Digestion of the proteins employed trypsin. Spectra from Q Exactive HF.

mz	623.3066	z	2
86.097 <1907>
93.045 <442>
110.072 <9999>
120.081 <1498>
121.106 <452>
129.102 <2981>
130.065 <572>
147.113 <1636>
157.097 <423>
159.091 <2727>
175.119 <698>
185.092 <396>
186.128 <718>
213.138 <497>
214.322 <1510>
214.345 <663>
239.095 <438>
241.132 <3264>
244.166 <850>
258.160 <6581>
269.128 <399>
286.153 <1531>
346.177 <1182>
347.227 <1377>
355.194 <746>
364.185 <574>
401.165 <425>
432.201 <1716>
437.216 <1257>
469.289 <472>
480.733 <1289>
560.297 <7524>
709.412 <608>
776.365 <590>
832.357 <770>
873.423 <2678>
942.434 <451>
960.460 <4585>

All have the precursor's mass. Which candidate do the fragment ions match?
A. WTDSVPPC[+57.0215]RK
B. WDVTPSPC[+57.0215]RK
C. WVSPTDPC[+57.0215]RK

(C)

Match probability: 99%
Fragment assignments: y1-H2O = 129.102; y1 = 147.113; int(SP-CO) = 157.097; Imm-W = 159.091; int(SP) = 185.092; a2 = 258.160; b2 = 286.153; int(SPTD) = 401.165; y7++ = 437.216; y8++ = 480.733; y4 = 560.297; y6 = 776.365; y7 = 873.423; y8-H2O = 942.434; y8 = 960.460